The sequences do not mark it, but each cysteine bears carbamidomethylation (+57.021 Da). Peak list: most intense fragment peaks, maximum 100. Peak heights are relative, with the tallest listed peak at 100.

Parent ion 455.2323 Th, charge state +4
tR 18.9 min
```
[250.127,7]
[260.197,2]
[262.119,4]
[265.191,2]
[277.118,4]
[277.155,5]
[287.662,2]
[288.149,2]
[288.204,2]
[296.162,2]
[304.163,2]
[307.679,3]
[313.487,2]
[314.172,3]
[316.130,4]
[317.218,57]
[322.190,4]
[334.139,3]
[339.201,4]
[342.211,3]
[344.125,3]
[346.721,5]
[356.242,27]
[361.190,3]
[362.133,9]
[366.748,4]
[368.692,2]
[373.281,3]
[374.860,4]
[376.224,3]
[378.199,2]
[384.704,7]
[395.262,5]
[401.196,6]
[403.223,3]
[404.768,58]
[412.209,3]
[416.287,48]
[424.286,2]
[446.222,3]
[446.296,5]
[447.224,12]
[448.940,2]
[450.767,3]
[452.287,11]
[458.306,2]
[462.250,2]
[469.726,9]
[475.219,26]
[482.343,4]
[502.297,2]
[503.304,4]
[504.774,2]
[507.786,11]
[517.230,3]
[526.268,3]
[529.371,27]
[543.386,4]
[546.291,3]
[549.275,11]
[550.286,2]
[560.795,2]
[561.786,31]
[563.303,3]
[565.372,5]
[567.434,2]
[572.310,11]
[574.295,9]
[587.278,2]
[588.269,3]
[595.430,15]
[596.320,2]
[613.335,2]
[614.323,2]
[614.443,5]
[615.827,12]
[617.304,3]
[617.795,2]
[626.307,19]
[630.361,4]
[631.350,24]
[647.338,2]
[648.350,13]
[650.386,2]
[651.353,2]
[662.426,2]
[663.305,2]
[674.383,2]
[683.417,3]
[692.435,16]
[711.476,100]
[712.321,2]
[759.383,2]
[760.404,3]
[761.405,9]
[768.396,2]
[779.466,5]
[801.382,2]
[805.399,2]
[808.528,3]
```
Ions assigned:
- y2, 304.163
- y3, 403.223
- y7^2, 450.767
- y8^2, 507.786
- b5, 517.230
- y9-H2O^2, 563.303
- y9^2, 572.310
- b6, 588.269
- y5-H2O, 613.335
- y5-NH3, 614.323
- y10^2, 615.827
- y5, 631.350
- y11^2, 651.353
- y13^2, 759.383
Rank 1: DGKSEASENIRDIVER, 90%
Modified residues: none; Precursor mass error: +4.7 ppm; Bonds covered: 9 of 15; Taxon: Myxococcus xanthus; Residues whose order the peaks leave open: D1-K3, S4-E5, I10-R11, D12-I13, E15-R16
Likely co-fragmented peptide: TPPAAVLIK, charge 2, m/z 455.29; its peaks: y2 260.197, b3 296.162, y3 373.281, y5 543.386, b7 650.386, y7 711.476, y8 808.528

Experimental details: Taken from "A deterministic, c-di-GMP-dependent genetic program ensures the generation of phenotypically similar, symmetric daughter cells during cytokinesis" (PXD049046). The sample was taken from Myxococcus xanthus. Recorded for this sample: material: cells; treatment: biotin 100 µM and cephalexin 35 µg/ml; time: 4 h; medium: 1% CTT liquid medium; extract: streptavidin enrichment of biotinylated proteins, on-bead tryptic digest. Protease for the digest: trypsin. Instrument: Orbitrap Exploris 480, HCD.